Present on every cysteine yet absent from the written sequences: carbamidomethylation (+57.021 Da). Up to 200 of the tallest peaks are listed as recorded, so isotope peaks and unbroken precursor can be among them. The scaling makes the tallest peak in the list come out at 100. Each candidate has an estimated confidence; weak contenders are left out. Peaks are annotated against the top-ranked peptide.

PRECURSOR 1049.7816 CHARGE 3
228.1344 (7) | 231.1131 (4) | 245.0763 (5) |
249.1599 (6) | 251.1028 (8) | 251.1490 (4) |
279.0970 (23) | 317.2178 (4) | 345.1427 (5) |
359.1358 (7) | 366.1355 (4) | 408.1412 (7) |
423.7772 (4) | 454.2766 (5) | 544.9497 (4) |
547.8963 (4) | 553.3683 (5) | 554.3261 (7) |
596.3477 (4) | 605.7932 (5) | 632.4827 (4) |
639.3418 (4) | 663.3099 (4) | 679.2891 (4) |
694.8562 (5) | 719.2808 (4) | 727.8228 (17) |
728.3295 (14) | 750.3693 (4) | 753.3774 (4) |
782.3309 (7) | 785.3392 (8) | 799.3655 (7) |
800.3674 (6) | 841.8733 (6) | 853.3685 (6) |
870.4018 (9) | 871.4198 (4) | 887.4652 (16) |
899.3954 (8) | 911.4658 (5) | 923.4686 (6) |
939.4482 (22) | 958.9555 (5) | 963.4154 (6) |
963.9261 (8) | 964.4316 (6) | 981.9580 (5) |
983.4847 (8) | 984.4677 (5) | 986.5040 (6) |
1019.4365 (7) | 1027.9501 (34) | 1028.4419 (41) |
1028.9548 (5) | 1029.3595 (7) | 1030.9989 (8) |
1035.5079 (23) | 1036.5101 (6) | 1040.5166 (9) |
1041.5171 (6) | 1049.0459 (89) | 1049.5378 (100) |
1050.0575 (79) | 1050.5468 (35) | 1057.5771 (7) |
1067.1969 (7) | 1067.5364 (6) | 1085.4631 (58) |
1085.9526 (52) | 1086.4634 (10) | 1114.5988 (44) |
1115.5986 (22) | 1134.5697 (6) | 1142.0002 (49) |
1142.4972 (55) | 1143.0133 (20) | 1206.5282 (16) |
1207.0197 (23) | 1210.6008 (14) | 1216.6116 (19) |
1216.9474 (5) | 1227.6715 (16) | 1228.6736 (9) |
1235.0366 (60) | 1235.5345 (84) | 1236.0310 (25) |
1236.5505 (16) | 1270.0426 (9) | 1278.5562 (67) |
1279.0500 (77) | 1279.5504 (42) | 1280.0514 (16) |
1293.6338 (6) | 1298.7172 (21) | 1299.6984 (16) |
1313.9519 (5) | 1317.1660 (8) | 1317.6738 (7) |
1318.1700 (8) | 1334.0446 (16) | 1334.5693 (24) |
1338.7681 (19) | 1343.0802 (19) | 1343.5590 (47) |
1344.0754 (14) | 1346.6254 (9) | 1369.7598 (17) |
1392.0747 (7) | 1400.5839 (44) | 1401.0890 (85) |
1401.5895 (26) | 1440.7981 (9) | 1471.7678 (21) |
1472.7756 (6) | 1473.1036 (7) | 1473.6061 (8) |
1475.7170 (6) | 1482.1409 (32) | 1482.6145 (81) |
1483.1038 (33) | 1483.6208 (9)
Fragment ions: 1401.0890 [y22++ isotope], 1235.5345 [y19++ isotope], 1279.0500 [y20++ isotope], 1278.5562 [y20++], 1235.0366 [y19++], 1085.4631 [y16++], 1142.4972 [y17++ isotope], 1142.0002 [y17++], 1400.5839 [y22++], 1279.5504 [y20++ 2nd isotope], 1027.9501 [y15++], 1482.1409 [y23++], 1401.5895 [y22++ 2nd isotope], 1236.0310 [y19++ 2nd isotope], 1334.5693 [y21-NH3++], 1207.0197 [y18++ isotope], 279.0970 [internal YD], 939.4482 [y6], 1343.0802 [y21++], 727.8228 [y10++], 1334.0446 [y21-H2O++], 1280.0514 [y20++ 3rd isotope], 1206.5282 [y18++], 1210.6008 [y8], 728.3295 [y10++ isotope], 1270.0426 [y20-NH3++], 785.3392 [y11++], 251.1028 [internal YD-CO], 408.1412 [internal YDE], 1392.0747 [y22-NH3++], 228.1344 [internal NI], 1019.4365 [y15-NH3++], 963.4154 [y14++], 841.8733 [y12++], 605.7932 [y8++], 245.0763 [internal DE], 753.3774 [y5], 679.2891 [b6], 663.3099 [y9++]
Ranked matches:
1. AIYDESGEIDEENIDEDRDWTQYWR [very strong]
Modifications: none; Share of listed intensity explained: 46%; Cleavages seen: 17 of 24; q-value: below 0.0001; Protein match: J domain-containing protein (NEMVEDRAFT_v1g184512, A7S1H0); Species: Nematostella vectensis

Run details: The sample was prepared from Nematostella vectensis. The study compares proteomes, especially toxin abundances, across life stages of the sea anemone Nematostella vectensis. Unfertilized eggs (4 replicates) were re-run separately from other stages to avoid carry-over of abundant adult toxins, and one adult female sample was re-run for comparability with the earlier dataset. Proteins were digested with trypsin. MS2 spectra: HCD, acquired on Q Exactive.